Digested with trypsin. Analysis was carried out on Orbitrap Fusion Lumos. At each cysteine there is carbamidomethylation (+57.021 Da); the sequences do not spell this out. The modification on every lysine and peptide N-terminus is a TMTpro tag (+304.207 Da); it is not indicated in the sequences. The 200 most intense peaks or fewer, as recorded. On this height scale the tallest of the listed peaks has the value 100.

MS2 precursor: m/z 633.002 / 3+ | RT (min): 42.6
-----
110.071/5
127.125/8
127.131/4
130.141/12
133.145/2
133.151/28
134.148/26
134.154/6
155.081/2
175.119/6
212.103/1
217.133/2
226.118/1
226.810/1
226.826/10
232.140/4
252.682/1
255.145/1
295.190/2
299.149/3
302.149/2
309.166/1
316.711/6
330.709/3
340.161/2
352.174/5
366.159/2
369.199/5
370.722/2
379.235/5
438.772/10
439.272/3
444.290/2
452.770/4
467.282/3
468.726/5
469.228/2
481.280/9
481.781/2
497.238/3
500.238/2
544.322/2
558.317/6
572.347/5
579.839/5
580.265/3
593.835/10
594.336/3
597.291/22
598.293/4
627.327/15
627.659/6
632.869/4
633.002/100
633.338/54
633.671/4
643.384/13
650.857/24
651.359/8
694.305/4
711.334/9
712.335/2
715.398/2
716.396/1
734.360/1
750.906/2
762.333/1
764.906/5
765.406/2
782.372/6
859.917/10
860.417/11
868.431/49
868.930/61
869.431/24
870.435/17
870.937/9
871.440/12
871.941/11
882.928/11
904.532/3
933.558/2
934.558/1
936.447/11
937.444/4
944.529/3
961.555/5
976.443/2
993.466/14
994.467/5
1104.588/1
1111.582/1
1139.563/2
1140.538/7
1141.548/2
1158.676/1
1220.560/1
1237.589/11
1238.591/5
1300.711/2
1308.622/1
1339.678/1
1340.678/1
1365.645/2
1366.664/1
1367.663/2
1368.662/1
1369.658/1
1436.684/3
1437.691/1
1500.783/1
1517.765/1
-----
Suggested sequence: RAGAPFGPGANPMHGR (secure, 99%)
Mods: only the fixed ones
Bonds covered: 14 of 15
Precursor neutral mass: 1895.984 Da
Stretches of unproven order: P8-G9
Matched peaks:
| m/z | ion |
|---|---|
| 110.071 | Imm-H |
| 127.125 | reporter |
| 127.131 | reporter |
| 130.141 | reporter |
| 133.145 | reporter |
| 133.151 | reporter |
| 134.148 | reporter |
| 134.154 | reporter |
| 155.081 | int(GP) |
| 175.119 | y1 |
| 212.103 | int(NP) |
| 226.118 | int(GAP) |
| 232.140 | y2 |
| 295.190 | b3++ |
| 299.149 | y5++ |
| 302.149 | int(PFG) |
| 330.709 | b4++ |
| 340.161 | int(PGAN) |
| 352.174 | y3-NH3 |
| 366.159 | int(PMH) |
| 369.199 | y3 |
| 370.722 | b5-NH3++ |
| 379.235 | b5++ |
| 452.770 | b6++ |
| 468.726 | y9++ |
| 469.228 | y9++ M+1 |
| 481.280 | b7++ |
| 481.781 | b7++ M+1 |
| 497.238 | y10++ |
| 500.238 | y4 |
| 558.317 | b9++ |
| 572.347 | b3-NH3 |
| 580.265 | y5-NH3 |
| 593.835 | b10++ |
| 594.336 | b10++ M+1 |
| 597.291 | y5 |
| 598.293 | y5 M+1 |
| 627.327 | prec-NH3+++ |
| 627.659 | prec-NH3+++ M+1 |
| 633.002 | prec+++ |
| 633.338 | prec+++ M+1 |
| 633.671 | prec+++ M+2 |
| 643.384 | b4-NH3 |
| 650.857 | b11++ |
| 651.359 | b11++ M+1 |
| 694.305 | y6-NH3 |
| 711.334 | y6 |
| 712.335 | y6 M+1 |
| 764.906 | b13++ |
| 765.406 | b13++ M+1 |
| 782.372 | y7 |
| 904.532 | b6 |
| 933.558 | a7 |
| 934.558 | a7 M+1 |
| 936.447 | y9 |
| 937.444 | y9 M+1 |
| 944.529 | b7-NH3 |
| 961.555 | b7 |
| 976.443 | y10-NH3 |
| 993.466 | y10 |
| 994.467 | y10 M+1 |
| 1140.538 | y11 |
| 1141.548 | y11 M+1 |
| 1220.560 | y12-NH3 |
| 1237.589 | y12 |
| 1238.591 | y12 M+1 |
| 1300.711 | b11 |
| 1308.622 | y13 |
| 1365.645 | y14 |
| 1436.684 | y15 |
| 1437.691 | y15 M+1 |